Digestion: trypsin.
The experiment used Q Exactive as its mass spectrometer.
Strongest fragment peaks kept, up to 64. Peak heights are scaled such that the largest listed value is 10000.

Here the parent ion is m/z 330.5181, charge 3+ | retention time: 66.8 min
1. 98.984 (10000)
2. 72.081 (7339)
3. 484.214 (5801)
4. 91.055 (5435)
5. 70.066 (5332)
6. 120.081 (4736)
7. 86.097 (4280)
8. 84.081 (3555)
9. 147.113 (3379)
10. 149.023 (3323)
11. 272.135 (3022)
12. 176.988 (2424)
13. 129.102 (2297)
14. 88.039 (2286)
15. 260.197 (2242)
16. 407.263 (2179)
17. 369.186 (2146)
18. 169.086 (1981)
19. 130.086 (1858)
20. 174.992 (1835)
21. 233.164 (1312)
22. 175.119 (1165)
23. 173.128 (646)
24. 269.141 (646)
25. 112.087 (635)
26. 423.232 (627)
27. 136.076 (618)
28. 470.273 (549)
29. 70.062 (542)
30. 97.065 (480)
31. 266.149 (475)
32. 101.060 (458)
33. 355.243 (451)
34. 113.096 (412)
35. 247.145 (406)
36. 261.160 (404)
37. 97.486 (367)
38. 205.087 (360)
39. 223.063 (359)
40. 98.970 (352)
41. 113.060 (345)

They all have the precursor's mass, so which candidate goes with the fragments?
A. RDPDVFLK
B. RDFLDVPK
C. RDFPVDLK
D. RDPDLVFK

Best fit: A
Number of matched b and y ions: 6 for A, 2 for B, 3 for C and 4 for D.

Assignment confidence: 99%
Assigned peaks:
ion	m/z
y1	147.11
y2	260.20
y3	407.26
b2	272.14
b3	369.19
b4	484.21
y1-H2O	129.10
y1-NH3	130.09
int. FL-CO	233.16
int. VF	247.15
int. FL	261.16
immonium P	70.07
immonium V	72.08
immonium K-NH3	84.08
immonium L/I	86.10
immonium D	88.04
immonium R-NH3	112.09
immonium F	120.08